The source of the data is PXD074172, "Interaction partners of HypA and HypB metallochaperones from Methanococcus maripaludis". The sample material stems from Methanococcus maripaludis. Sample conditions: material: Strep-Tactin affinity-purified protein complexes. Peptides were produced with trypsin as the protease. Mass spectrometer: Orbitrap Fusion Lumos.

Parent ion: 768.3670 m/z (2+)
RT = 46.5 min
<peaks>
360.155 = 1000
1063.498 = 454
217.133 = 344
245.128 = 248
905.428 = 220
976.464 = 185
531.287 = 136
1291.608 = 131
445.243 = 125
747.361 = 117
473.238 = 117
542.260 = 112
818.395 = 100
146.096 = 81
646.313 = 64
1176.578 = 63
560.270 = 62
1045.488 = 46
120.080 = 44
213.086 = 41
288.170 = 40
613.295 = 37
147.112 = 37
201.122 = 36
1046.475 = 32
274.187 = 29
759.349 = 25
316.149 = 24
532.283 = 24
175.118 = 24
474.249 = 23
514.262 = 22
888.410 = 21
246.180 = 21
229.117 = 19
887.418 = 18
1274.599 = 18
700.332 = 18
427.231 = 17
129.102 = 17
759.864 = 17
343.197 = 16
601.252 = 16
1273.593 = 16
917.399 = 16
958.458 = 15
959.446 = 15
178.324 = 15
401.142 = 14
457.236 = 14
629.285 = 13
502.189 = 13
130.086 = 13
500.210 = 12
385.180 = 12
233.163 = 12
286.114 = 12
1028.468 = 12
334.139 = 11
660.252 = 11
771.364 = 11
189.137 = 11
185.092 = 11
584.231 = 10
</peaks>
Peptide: (+26.02)-FADISASATDGNNVK
Confidence: 0.80
Observed mass: 1534.719 Da
Identified fragments: 120.080 is immonium F, 129.102 is y1-H2O, 130.086 is y1-NH3, 146.096 is a1, 147.112 is y1, 201.122 is internal IS, 217.133 is a2, 229.117 is internal DI, 245.128 is b2, 246.180 is y2, 286.114 is internal GNN, 316.149 is internal DIS, 343.197 is y3-NH3, 360.155 is b3, 385.180 is internal GNNV, 401.142 is internal DGNN, 445.243 is a4, 457.236 is y4-NH3, 473.238 is b4, 514.262 is y5-NH3, 531.287 is y5, 542.260 is b5-H2O, 560.270 is b5, 613.295 is b6-H2O, 629.285 is y6-NH3, 646.313 is y6, 700.332 is b7-H2O, 747.361 is y7, 771.364 is b8-H2O, 818.395 is y8, 887.418 is y9-H2O, 888.410 is y9-NH3, 905.428 is y9, 958.458 is y10-H2O, 959.446 is y10-NH3, 976.464 is y10, 1045.488 is y11-H2O, 1046.475 is y11-NH3, 1063.498 is y11, 1176.578 is y12, 1273.593 is y13-H2O, 1274.599 is y13-H2O 13C, 1291.608 is y13